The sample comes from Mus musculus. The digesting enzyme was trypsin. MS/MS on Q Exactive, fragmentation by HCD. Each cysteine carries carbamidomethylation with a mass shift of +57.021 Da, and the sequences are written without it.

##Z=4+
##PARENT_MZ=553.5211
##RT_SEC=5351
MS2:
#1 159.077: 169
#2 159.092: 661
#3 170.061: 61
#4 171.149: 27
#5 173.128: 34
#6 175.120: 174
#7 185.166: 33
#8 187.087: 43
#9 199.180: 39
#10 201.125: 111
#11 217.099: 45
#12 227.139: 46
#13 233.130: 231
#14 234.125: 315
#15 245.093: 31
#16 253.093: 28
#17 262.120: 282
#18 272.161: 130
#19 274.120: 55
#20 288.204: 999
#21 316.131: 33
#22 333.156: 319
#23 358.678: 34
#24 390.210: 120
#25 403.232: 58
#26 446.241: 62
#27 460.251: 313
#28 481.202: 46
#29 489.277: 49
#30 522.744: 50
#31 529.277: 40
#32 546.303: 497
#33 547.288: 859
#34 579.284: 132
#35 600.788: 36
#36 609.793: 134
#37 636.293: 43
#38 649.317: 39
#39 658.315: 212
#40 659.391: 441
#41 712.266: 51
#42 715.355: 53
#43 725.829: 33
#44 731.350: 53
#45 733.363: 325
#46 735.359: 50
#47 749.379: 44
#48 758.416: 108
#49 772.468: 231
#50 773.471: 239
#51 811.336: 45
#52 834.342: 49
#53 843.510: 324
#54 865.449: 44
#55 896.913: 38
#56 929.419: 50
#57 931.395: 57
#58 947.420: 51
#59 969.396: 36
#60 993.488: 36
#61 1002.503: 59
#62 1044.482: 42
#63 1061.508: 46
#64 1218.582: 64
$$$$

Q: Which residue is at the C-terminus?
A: Residue: arginine (R).

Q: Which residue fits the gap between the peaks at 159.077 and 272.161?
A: That is a gap of 113.084, so it matches leucine or isoleucine (L/I) (residue mass 113.084).

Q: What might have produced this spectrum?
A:
- SALLDDHLHSEPYWSGDLR (very high)

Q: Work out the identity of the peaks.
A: 159.08 = b(2) | 159.09 = Imm-W | 175.12 = y(1) | 253.09 = internal-DH | 272.16 = b(3) | 274.12 = internal-WS | 288.20 = y(2) | 358.68 = y(6)-NH3^2 | 403.23 = y(3) | 460.25 = y(4) | 529.28 = y(5)-H2O | 547.29 = y(5) | 600.79 = b(11)-H2O^2 | 609.79 = b(11)^2 | 649.32 = b(12)-H2O^2 | 658.32 = b(12)^2 | 715.36 = y(6)-H2O | 733.36 = y(6) | 865.45 = b(8) | 993.49 = y(8) | 1002.50 = b(9) | 1218.58 = b(11)